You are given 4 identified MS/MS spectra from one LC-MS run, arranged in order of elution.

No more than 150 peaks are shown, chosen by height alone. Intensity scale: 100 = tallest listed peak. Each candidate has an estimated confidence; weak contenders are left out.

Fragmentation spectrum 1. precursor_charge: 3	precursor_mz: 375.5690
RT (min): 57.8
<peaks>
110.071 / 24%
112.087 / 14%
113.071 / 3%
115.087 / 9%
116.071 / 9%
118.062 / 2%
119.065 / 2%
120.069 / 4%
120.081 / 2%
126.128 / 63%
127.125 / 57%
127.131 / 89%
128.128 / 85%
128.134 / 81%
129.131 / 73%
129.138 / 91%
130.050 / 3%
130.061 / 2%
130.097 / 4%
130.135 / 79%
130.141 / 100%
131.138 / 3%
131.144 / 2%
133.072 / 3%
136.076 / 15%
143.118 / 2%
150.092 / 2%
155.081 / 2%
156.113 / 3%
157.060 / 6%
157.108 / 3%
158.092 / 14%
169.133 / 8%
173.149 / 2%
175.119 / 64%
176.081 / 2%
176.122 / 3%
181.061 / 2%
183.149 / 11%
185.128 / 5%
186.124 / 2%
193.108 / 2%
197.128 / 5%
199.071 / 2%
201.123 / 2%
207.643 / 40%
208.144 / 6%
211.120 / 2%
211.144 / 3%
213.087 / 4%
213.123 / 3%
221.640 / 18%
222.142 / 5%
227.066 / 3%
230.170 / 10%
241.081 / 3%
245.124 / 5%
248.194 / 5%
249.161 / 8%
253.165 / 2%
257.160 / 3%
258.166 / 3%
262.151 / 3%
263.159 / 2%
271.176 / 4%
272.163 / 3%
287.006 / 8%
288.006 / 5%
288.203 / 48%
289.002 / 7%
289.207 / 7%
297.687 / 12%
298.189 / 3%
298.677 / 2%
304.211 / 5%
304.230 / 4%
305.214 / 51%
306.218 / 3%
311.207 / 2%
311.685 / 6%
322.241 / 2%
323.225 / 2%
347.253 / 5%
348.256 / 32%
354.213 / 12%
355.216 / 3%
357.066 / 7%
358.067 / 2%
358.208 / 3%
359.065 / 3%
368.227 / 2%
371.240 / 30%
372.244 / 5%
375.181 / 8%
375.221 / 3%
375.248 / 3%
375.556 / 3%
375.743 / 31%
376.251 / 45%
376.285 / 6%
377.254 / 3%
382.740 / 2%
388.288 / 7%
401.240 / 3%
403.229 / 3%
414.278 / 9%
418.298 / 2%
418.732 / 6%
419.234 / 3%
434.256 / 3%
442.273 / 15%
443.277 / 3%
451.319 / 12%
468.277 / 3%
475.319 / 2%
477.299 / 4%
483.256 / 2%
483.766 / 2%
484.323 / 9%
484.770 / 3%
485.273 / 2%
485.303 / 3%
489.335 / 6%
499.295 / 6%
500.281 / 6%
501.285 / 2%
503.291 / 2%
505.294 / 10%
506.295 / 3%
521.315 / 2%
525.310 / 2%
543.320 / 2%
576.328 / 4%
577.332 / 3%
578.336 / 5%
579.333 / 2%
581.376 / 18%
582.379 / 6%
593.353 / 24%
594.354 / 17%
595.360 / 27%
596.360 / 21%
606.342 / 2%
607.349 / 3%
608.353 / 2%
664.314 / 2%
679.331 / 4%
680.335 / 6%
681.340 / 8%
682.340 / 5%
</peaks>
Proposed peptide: [+304.2071]-HTPLPVR picked at isotope +1
How sure: 90%
Runners-up: none close
Explained peaks: 175.119 y1+, 371.240 y3+, 186.124 y3++, 484.323 y4+, 581.376 y5+, 442.273 b1+, 221.640 b1++, 543.320 b2+, 272.163 b2++, 157.108 y1-H2O+, 158.092 y1-NH3+, 257.160 y2-NH3+, 354.213 y3-NH3+, 525.310 b2-H2O+, 263.159 b2-H2O++, 311.685 b3-H2O++, 368.227 b4-H2O++, 414.278 a1+, 110.071 immonium H, 112.087 immonium R-NH3, 305.214 tag ion, 126.128 reporter ion, 127.125 reporter ion, 127.131 reporter ion, 128.128 reporter ion, 128.134 reporter ion, 129.131 reporter ion, 129.138 reporter ion, 130.135 reporter ion, 130.141 reporter ion, 131.138 reporter ion, 131.144 reporter ion, 176.122 y1+ 13C, 222.142 b1++ 13C, 306.218 tag ion 13C, 355.216 y3-NH3+ 13C, 372.244 y3+ 13C, 443.277 b1+ 13C, 582.379 y5+ 13C

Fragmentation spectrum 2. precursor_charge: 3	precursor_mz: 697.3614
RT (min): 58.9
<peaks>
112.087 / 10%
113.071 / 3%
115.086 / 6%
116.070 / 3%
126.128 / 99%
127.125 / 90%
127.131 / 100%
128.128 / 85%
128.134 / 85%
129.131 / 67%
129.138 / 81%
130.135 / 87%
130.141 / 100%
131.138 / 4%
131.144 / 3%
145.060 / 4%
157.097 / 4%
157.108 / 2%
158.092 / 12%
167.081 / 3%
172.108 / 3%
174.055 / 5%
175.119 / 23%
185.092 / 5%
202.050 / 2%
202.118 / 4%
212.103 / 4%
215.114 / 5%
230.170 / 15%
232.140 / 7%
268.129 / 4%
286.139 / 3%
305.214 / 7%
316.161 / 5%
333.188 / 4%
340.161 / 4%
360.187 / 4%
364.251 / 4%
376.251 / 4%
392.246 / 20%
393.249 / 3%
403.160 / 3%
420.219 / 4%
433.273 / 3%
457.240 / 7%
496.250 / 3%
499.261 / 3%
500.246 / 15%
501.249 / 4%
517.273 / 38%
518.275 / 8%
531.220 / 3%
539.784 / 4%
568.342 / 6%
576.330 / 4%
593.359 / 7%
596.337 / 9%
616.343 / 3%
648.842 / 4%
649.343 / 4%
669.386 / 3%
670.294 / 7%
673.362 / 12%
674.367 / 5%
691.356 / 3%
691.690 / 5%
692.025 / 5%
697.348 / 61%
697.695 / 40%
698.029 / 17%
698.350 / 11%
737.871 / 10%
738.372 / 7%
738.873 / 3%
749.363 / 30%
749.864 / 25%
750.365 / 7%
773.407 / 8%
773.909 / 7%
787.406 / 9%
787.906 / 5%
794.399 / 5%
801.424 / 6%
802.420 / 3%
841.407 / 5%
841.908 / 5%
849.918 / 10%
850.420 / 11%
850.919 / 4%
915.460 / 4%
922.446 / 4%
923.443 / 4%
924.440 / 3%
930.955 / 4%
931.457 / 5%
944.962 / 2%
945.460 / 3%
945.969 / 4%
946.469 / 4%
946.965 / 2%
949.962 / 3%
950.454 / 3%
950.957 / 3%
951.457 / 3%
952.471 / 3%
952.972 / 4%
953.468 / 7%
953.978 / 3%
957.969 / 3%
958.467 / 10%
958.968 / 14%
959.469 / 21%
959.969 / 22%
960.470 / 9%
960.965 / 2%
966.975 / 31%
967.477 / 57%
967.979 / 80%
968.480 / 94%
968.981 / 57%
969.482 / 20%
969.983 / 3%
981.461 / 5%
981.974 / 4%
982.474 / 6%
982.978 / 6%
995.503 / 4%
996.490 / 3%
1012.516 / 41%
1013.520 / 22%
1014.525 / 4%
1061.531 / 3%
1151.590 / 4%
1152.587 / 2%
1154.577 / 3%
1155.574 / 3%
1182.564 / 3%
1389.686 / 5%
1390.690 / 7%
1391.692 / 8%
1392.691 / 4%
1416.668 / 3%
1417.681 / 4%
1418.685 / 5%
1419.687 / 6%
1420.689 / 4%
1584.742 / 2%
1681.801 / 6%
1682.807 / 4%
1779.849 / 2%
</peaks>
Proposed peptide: [+304.2071]-SPSW[+31.9898]QRPNQGVPSTGR
How sure: 90%
Runners-up: none close
Explained peaks: 175.119 y1+, 232.140 y2+, 333.188 y3+, 420.219 y4+, 517.273 y5+, 616.343 y6+, 673.362 y7+, 801.424 y8+, 915.460 y9+, 1012.516 y10+, 648.842 y12++, 849.918 y15++, 392.246 b1+, 576.330 b3+, 794.399 b4+, 539.784 b6++, 737.871 b10++, 787.406 b11++, 157.108 y1-H2O+, 158.092 y1-NH3+, 215.114 y2-NH3+, 316.161 y3-NH3+, 499.261 y5-H2O+, 500.246 y5-NH3+, 1151.590 y11-NH3+, 749.363 y13-NH3++, 1584.742 y14-NH3+, 1681.801 y15-NH3+, 841.407 y15-NH3++, 1061.531 b6-NH3+, 949.962 b15-NH3++, 364.251 a1+, 691.356 precursor-H2O+++, 691.690 precursor-NH3+++, 157.097 internal GV, 167.081 internal PS-H2O, 185.092 internal PS, 212.103 internal PN, 268.129 internal PST-H2O, 286.139 internal PST, 340.161 internal PNQ, 403.160 internal PSW[+31.9898], 496.250 internal PNQGV, 531.220 internal PSW[+31.9898]Q, 112.087 immonium R-NH3, 305.214 tag ion, 126.128 reporter ion, 127.125 reporter ion, 127.131 reporter ion, 128.128 reporter ion, 128.134 reporter ion, 129.131 reporter ion, 129.138 reporter ion, 130.135 reporter ion, 130.141 reporter ion, 131.138 reporter ion, 131.144 reporter ion, 393.249 b1+ 13C, 501.249 y5-NH3+ 13C, 518.275 y5+ 13C, 649.343 y12++ 13C, 674.367 y7+ 13C, 692.025 precursor-NH3+++ 13C, 738.372 b10++ 13C, 738.873 b10++ 13C2, 749.864 y13-NH3++ 13C, 750.365 y13-NH3++ 13C2, 787.906 b11++ 13C, 841.908 y15-NH3++ 13C, 850.420 y15++ 13C, 850.919 y15++ 13C2, 1013.520 y10+ 13C, 1014.525 y10+ 13C2, 1152.587 y11-NH3+ 13C, 1682.807 y15-NH3+ 13C

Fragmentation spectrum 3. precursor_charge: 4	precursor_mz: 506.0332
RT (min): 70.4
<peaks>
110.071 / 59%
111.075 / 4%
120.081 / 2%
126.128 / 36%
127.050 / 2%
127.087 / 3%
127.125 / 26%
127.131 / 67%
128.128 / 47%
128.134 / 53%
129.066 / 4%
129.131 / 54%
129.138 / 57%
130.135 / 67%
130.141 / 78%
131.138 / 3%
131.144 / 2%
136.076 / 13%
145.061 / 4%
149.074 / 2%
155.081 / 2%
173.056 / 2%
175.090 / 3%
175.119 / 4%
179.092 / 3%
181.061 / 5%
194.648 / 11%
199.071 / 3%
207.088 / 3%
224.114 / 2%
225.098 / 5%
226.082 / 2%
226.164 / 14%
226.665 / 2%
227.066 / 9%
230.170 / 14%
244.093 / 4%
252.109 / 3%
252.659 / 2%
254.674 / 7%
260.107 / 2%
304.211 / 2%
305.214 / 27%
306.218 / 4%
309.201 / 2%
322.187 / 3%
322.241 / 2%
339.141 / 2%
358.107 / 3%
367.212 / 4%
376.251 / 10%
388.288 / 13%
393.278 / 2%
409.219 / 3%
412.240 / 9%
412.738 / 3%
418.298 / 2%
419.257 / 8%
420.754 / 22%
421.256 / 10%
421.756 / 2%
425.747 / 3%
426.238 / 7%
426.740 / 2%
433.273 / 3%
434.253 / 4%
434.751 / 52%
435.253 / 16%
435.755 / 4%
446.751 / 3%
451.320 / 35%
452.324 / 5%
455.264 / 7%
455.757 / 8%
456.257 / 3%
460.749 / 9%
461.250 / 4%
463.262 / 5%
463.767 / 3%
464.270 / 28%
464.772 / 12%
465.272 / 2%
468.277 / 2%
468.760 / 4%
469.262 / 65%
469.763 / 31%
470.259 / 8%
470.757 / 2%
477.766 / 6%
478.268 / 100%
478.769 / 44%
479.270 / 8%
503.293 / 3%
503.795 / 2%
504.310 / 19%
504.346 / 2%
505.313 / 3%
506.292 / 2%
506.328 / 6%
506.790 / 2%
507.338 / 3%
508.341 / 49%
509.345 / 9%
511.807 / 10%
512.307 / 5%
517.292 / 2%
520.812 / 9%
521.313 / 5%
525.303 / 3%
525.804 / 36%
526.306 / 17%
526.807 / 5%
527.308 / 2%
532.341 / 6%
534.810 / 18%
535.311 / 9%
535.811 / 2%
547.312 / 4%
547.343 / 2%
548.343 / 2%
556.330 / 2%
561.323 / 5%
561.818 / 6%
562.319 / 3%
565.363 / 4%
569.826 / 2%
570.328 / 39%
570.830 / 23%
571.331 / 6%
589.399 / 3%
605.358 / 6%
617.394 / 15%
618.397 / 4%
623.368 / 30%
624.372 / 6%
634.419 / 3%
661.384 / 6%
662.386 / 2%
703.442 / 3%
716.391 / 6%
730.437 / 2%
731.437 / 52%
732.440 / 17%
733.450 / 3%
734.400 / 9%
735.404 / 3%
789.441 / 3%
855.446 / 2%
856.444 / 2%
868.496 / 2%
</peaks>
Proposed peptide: [+304.2071]-AQINHSIAMQN[+0.9840]GK[+304.2071]
How sure: 90%
Runners-up: none close
Explained peaks: 451.320 y1+, 226.164 y1++, 508.341 y2+, 254.674 y2++, 623.368 y3+, 376.251 b1+, 504.310 b2+, 617.394 b3+, 731.437 b4+, 868.496 b5+, 434.751 b5++, 478.268 b6++, 534.810 b7++, 570.328 b8++, 605.358 y3-H2O+, 734.400 y4-NH3+, 425.747 b5-H2O++, 426.238 b5-NH3++, 469.262 b6-H2O++, 525.804 b7-H2O++, 561.323 b8-H2O++, 561.818 b8-NH3++, 589.399 a3+, 703.442 a4+, 145.061 internal N[+0.9840]G-CO, 173.056 internal N[+0.9840]G, 207.088 internal HS-H2O, 224.114 internal NH-CO, 225.098 internal HS, 244.093 internal QN[+0.9840], 252.109 internal NH, 260.107 internal MQ, 339.141 internal NHS, 409.219 internal HSIA, 110.071 immonium H, 305.214 tag ion, 126.128 reporter ion, 127.125 reporter ion, 127.131 reporter ion, 128.128 reporter ion, 128.134 reporter ion, 129.131 reporter ion, 129.138 reporter ion, 130.135 reporter ion, 130.141 reporter ion, 131.138 reporter ion, 131.144 reporter ion, 111.075 immonium H 13C, 226.665 y1++ 13C, 306.218 tag ion 13C, 426.740 b5-NH3++ 13C, 435.253 b5++ 13C, 435.755 b5++ 13C2, 452.324 y1+ 13C, 469.763 b6-H2O++ 13C, 478.769 b6++ 13C, 479.270 b6++ 13C2, 505.313 b2+ 13C, 509.345 y2+ 13C, 526.306 b7-H2O++ 13C, 526.807 b7-H2O++ 13C2, 527.308 b7-H2O++ 13C3, 535.311 b7++ 13C, 535.811 b7++ 13C2, 562.319 b8-NH3++ 13C, 570.830 b8++ 13C, 571.331 b8++ 13C2, 618.397 b3+ 13C, 624.372 y3+ 13C, 732.440 b4+ 13C, 733.450 b4+ 13C2, 735.404 y4-NH3+ 13C

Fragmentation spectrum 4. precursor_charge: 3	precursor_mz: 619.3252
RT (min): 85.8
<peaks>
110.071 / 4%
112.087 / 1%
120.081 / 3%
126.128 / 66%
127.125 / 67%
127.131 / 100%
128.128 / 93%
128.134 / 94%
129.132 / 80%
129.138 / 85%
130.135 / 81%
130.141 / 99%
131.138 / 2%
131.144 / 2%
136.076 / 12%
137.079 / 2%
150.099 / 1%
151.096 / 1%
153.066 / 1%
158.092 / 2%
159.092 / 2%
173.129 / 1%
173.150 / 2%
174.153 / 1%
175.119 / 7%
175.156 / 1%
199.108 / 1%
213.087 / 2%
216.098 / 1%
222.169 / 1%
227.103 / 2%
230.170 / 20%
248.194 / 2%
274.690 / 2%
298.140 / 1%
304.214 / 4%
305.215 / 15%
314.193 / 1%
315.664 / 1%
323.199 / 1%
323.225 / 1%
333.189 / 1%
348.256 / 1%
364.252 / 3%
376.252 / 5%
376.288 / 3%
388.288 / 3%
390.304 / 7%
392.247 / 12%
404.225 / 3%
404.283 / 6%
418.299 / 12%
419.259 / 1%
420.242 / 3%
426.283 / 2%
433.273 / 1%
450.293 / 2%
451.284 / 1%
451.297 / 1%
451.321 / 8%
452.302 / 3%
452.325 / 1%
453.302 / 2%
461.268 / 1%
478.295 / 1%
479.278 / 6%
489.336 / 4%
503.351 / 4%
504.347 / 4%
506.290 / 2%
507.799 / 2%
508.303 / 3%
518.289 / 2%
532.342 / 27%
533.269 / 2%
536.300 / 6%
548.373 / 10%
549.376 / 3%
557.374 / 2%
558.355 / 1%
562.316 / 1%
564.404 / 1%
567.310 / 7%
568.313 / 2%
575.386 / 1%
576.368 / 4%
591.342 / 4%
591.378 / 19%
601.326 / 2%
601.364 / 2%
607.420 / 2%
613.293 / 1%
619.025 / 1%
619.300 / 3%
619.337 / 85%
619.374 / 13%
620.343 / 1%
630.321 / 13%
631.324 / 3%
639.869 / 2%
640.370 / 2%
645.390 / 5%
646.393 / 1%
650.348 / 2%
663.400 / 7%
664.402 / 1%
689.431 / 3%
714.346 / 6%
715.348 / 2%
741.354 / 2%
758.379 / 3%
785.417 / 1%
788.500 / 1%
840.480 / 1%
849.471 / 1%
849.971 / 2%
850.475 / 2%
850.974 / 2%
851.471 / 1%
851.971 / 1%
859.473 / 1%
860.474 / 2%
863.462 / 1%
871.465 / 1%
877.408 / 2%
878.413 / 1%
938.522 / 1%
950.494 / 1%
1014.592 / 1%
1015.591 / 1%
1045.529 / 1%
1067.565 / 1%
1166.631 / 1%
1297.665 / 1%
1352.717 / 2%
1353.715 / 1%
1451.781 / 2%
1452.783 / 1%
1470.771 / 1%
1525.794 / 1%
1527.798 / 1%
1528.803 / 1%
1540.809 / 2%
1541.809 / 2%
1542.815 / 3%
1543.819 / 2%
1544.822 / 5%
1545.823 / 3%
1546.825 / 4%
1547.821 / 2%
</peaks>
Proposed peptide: [+304.2071]-ALSSM[+15.9949]SSLQPEASAR picked at isotope +1
How sure: 99%
Runners-up: none close
Explained peaks: 175.119 y1+, 333.189 y3+, 404.225 y4+, 533.269 y5+, 630.321 y6+, 315.664 y6++, 758.379 y7+, 871.465 y8+, 1045.529 y10+, 376.252 b1+, 489.336 b2+, 576.368 b3+, 663.400 b4+, 158.092 y1-NH3+, 613.293 y6-NH3+, 741.354 y7-NH3+, 558.355 b3-H2O+, 645.390 b4-H2O+, 348.256 a1+, 548.373 a3+, 298.140 internal PEA, 112.087 immonium R-NH3, 305.215 tag ion, 126.128 reporter ion, 127.125 reporter ion, 127.131 reporter ion, 128.128 reporter ion, 128.134 reporter ion, 129.132 reporter ion, 129.138 reporter ion, 130.135 reporter ion, 130.141 reporter ion, 131.138 reporter ion, 131.144 reporter ion, 549.376 a3+ 13C, 631.324 y6+ 13C, 646.393 b4-H2O+ 13C, 664.402 b4+ 13C

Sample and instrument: The sample was prepared from Homo sapiens. Proteins were subjected to digestion with trypsin. Peptides were fragmented with HCD and the spectra were recorded on Orbitrap Exploris 480.